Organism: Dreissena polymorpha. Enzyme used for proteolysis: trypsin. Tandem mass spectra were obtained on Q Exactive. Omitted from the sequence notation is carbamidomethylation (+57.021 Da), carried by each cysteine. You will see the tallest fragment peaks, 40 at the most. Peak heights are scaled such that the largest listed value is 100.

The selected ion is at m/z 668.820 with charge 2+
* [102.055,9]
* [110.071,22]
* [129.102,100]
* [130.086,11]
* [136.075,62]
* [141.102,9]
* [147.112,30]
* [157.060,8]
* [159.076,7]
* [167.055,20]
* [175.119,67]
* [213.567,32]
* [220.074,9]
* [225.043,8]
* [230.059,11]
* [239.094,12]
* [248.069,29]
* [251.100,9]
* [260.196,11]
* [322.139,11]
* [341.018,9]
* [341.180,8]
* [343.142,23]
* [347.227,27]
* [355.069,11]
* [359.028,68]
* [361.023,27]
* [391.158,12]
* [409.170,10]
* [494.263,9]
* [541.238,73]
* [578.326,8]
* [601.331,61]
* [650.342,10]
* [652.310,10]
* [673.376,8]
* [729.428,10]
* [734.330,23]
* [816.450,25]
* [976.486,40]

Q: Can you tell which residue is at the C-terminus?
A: R (arginine).

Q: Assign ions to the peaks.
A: 175.119 is y1 +R, 601.331 is y5, 729.428 is y6 +K, 816.450 is y7 +S, 976.486 is y8 +C, 248.069 is b2 +CS, 230.059 is b2-H2O, 343.142 is b3-H2O, 220.074 is a2

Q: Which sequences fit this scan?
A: CSICSKPITDR (confidence 99%)

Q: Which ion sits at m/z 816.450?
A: The ion observed at m/z 816.450 is y7. It represents the last 7 residues (SKPITDR), charge 1+.

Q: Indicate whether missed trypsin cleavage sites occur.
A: Count: 0.